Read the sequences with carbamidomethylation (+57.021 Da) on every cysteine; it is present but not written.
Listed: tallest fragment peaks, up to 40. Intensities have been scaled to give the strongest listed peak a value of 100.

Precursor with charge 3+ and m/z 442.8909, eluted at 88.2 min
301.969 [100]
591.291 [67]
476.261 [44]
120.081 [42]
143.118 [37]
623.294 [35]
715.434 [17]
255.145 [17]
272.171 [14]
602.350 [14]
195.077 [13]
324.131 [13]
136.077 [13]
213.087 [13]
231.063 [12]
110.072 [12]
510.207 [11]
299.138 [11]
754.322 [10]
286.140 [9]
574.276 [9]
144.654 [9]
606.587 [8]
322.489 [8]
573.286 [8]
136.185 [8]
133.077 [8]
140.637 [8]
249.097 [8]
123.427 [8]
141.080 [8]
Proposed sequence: EHGWLLDGFPR
How sure: 99%
Chemical formula: C62H87N17O16
Monoisotopic mass: 1325.6517 Da
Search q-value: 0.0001
Measured neutral mass: 1325.651 Da
Ions assigned:
| m/z | ion |
|---|---|
| 110.072 | H immonium |
| 120.081 | F immonium |
| 249.097 | b2-H2O |
| 255.145 | y2-NH3 |
| 272.171 | y2 |
| 286.140 | internal LDG |
| 324.131 | b3 |
| 476.261 | y4 |
| 510.207 | b4 |
| 591.291 | y5 |
| 623.294 | b5 |

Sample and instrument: Taxonomy: Arabidopsis thaliana. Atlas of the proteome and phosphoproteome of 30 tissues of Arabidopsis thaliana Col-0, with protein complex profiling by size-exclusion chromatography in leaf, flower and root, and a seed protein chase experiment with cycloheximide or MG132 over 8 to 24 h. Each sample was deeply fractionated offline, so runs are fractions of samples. Sample details: strain: Columbia-0; genotype: wild type. Proteins were proteolysed with trypsin. The instrument was Q Exactive HF, and the fragmentation method was HCD.